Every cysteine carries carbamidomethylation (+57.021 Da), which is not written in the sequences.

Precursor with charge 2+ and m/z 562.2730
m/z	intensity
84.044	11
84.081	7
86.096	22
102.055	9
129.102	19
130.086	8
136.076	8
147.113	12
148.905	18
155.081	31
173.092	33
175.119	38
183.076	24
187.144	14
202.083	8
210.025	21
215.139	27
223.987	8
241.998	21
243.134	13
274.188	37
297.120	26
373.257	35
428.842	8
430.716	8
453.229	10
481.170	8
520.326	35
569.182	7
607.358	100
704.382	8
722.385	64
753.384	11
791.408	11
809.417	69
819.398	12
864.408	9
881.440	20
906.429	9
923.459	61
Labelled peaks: 607.36 y5, 809.42 y7, 722.39 y6, 923.46 y8, 175.12 y1, 274.19 y2, 373.26 y3, 520.33 y4, 173.09 a2, 297.12 b3-18, 183.08 b2-18, 84.04 imm E-18, 791.41 y7-18, 453.23 y8-18^2, 906.43 y8-17, 102.06 a1, 202.08 NS internal
Best match: EANSDSFVVR
Estimated probability: 99%
Elemental formula: C47H74N14O18
Theoretical neutral mass: 1122.5306 Da
Share of listed intensity explained: 65%
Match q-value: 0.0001
Taxon: Pisum sativum

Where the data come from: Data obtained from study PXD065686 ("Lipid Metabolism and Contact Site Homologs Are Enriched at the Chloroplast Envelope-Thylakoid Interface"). The sample comes from Lathyrus oleraceus. Experimental condition: material: chloroplast membrane fraction; extract: sucrose gradient membrane fraction, in-gel tryptic digest. Enzymatic digestion was performed using trypsin. Spectra were acquired on Orbitrap Eclipse.